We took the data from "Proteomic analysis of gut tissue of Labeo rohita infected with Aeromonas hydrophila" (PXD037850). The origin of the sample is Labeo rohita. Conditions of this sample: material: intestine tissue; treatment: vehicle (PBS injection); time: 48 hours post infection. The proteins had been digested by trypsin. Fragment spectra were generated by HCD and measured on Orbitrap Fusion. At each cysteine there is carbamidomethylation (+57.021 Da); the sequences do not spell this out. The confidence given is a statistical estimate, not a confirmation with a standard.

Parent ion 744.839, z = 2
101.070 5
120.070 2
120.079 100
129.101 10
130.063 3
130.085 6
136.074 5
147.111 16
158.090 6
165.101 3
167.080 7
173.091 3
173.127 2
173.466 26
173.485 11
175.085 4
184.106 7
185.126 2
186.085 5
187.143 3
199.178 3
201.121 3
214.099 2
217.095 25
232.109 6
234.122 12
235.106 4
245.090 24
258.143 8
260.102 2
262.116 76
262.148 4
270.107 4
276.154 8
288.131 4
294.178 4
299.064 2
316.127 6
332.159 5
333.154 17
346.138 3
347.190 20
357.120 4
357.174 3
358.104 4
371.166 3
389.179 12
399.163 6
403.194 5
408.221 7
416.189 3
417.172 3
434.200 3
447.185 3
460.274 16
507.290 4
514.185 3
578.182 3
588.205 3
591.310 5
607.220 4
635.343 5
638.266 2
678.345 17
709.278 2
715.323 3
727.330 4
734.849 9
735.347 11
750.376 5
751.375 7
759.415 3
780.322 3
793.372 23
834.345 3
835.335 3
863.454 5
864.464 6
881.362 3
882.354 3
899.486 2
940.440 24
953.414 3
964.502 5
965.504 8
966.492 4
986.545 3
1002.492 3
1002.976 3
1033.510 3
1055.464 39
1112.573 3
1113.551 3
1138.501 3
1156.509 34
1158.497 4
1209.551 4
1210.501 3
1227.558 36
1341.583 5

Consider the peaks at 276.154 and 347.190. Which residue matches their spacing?
Peak-to-peak difference 71.036; matches alanine (A), residue mass 71.037.

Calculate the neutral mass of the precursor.
First m/z − 1.00728, then × 2: 1487.663 Da.

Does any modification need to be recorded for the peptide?
No modifications to list.

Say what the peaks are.
147.111  y(1) +K
276.154  y(2) +E
347.190  y(3) +A
460.274  y(4) +L
591.310  y(5) +M
678.345  y(6) +S
793.372  y(7) +D
940.440  y(8) +F
1055.464  y(9) +D
1156.509  y(10) +T
1227.558  y(11) +A
1341.583  y(12) +N
262.116  b(2) +FN
333.154  b(3) +A
434.200  b(4) +T
129.101  y(1)-H2O
130.085  y(1)-NH3
258.143  y(2)-H2O
1138.501  y(10)-H2O
245.090  b(2)-NH3
316.127  b(3)-NH3
416.189  b(4)-H2O
417.172  b(4)-NH3
234.122  a(2)
158.090  int NA-CO
173.091  int AT
185.126  int LA
186.085  int NA
332.159  int SML
447.185  int DSML
120.079  imm. F

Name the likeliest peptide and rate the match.
FNATDFDSMLAEK [99%]
Probable co-eluting peptide: QMDFTLDQVNFK [z=2] - b(2) 260.102, y(2) 294.178, y(3) 408.221, y(4) 507.290, y(5) 635.343, y(6) 750.376, y(7) 863.454, y(8) 964.502